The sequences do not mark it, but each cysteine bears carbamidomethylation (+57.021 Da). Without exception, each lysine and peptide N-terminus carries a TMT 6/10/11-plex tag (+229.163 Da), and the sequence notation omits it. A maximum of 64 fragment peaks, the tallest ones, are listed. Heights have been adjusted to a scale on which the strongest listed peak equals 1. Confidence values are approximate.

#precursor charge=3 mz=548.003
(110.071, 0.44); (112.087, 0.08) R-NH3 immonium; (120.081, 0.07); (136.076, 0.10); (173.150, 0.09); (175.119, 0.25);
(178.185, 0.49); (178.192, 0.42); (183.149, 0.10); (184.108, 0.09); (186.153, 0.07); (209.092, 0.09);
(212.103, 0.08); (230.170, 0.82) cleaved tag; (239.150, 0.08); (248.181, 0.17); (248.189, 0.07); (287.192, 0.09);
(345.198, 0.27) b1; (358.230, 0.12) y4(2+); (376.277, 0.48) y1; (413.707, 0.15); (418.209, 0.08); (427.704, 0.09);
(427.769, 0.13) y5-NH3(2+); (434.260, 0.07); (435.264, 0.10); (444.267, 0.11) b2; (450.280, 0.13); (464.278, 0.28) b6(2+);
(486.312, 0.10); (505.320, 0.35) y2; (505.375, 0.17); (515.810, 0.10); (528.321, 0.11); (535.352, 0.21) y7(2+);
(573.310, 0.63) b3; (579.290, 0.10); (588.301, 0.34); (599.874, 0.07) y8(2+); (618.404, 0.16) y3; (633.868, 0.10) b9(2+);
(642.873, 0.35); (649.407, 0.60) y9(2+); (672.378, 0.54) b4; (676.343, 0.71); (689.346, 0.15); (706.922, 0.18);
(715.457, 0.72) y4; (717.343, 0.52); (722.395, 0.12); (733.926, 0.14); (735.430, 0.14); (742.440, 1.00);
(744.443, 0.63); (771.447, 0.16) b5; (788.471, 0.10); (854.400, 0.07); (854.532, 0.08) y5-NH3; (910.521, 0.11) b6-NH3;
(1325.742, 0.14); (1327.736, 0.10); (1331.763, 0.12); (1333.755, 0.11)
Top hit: DVEVVRPLEK [0.99]
Share of listed intensity explained: 41%
Bond coverage: 9 of 9
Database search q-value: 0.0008
Protein match: Nestin (NES, P48681)
Location: 599-608
Residues whose order the peaks leave open: none

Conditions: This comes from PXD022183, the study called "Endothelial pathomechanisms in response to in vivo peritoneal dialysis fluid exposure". Source species: Homo sapiens. The peptides result from digestion with trypsin. Acquisition details: instrument Q Exactive, fragmentation HCD.